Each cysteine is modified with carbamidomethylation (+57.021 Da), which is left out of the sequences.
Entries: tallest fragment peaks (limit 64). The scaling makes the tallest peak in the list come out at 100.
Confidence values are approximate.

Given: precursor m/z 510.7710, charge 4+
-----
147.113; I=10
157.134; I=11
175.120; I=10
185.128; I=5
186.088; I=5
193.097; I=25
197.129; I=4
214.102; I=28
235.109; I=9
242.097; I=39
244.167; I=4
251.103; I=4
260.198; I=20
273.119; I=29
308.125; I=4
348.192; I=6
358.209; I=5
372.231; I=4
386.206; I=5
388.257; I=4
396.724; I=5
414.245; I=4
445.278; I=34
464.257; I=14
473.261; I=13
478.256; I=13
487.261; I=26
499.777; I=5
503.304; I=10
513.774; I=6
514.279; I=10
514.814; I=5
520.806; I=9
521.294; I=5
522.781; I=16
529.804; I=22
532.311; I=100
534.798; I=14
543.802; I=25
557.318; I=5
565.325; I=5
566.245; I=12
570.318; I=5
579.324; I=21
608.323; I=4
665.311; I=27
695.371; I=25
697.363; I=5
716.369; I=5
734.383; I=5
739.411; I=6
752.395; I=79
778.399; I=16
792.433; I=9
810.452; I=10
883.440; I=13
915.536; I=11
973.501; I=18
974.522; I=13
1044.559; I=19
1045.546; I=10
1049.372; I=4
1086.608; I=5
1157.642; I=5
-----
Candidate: EKRPDLYALAMGYSGQLK
Reliability: high
Calculated mass: 2039.0510 Da
Precursor error: +1.9 ppm
Cleavages seen: 12 of 17
Protein match: THO complex subunit 2 (THOC2, Q8NI27)
Organism: Homo sapiens
Observed mass: 2039.055 Da
Fragment annotation: y_1 (147.113); internal AL-CO (157.134); internal AL (185.128); internal GQ (186.088); internal YA (235.109); internal YS (251.103); y_2 (260.198); internal SGQ (273.119); internal GYS (308.125); y_6++ (348.192); internal SGQL (386.206); y_3 (388.257); b_3 (414.245); y_4 (445.278); b_8-H2O++ (478.256); b_8++ (487.261); y_5 (532.311); b_9-H2O++ (534.798); b_9++ (543.802); b_10-H2O++ (570.318); b_10++ (579.324); b_5-H2O (608.323); y_6 (695.371); y_7-H2O (734.383); b_6 (739.411); y_7 (752.395); y_8 (883.440); b_8 (973.501); b_9 (1086.608); b_10 (1157.642)

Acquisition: The analysed material came from Homo sapiens. Experimental condition: treatment: SP1 motif DNA; method: label-free; digestion: trypsin and LysC. Protease for the digest: trypsin. Fragmentation type: HCD.